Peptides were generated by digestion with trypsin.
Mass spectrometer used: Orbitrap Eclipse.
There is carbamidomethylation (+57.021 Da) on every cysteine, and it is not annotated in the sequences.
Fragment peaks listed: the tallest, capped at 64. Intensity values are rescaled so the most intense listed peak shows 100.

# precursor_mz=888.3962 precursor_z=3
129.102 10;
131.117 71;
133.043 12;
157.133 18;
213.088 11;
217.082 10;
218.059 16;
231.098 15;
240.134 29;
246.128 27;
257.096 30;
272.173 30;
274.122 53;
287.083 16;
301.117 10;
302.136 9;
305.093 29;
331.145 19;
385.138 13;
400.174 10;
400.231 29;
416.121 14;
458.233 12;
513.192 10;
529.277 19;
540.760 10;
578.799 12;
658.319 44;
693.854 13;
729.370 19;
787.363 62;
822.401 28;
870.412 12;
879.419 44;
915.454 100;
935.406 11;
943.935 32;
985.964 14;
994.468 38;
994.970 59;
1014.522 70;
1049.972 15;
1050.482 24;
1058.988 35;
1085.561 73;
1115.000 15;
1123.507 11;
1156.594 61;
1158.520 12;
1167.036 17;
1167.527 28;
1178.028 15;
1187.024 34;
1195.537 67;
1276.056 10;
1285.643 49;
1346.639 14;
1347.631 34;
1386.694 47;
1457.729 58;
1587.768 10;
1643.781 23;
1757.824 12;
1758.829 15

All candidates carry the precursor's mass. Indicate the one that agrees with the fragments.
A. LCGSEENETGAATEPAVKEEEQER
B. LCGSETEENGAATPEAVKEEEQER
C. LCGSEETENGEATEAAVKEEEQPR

The peptide is LCGSEETENGEATEAAVKEEEQPR (C). Compare the matched b and y ions: 9 for A, 11 for B and 28 for C.

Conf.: secure
Peak identities: C(cam) immonium (133.04), internal ET-18 (213.09), internal SE (217.08), internal CG (218.06), internal ET (231.10), a(2) (246.13), y(2) (272.17), b(2) (274.12), internal CGS-18 (287.08), internal ENG (301.12), internal EAT (302.14), internal CGS (305.09), b(3) (331.15), y(3) (400.23), y(7)(2+) (458.23), y(4) (529.28), y(10)(2+) (578.80), y(5) (658.32), y(12)(2+) (693.85), y(13)(2+) (729.37), y(6) (787.36), y(15)(2+) (822.40), y(16)-18(2+) (870.41), y(16)(2+) (879.42), y(7) (915.45), y(17)(2+) (943.94), y(18)-17(2+) (985.96), y(18)(2+) (994.47), y(18)(2+) 13C (994.97), y(8) (1014.52), y(19)-18(2+) (1049.97), y(19)-17(2+) (1050.48), y(19)(2+) (1058.99), y(9) (1085.56), y(20)-17(2+) (1115.00), y(20)(2+) (1123.51), y(10) (1156.59), y(21)-17(2+) (1158.52), y(21)(2+) (1167.04), y(22)-17(2+) (1187.02), y(22)(2+) (1195.54), y(11) (1285.64), y(12) (1386.69), y(13) (1457.73), y(15) (1643.78), y(16) (1757.82), y(16) 13C (1758.83)